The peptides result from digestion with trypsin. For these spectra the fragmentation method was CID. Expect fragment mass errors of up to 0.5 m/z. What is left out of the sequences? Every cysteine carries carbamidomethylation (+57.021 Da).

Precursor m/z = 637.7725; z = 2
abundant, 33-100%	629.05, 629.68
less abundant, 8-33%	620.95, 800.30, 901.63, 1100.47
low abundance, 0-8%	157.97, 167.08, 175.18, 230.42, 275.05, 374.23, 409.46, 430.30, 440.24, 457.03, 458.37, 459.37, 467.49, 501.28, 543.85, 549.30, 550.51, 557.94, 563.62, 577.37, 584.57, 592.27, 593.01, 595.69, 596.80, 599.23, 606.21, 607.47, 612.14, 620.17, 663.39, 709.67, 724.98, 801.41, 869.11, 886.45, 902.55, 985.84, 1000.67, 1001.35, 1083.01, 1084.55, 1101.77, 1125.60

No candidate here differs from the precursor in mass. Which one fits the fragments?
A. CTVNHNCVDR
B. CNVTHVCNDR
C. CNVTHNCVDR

C; CNVTHNCVDR. Looking at matched b and y ions, we get 10 for A, 12 for B and 14 for C.

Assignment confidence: very high
Peak annotations:
  175.18 y1+
  549.30 y4+
  663.39 y5+
  800.30 y6+
  901.63 y7+
  1000.67 y8+
  275.05 b2+
  374.23 b3+
  612.14 b5+
  1100.47 b9+
  629.05 precursor-H2O++
  629.68 precursor-NH3++
  801.41 y6+ iso1
  902.55 y7+ iso1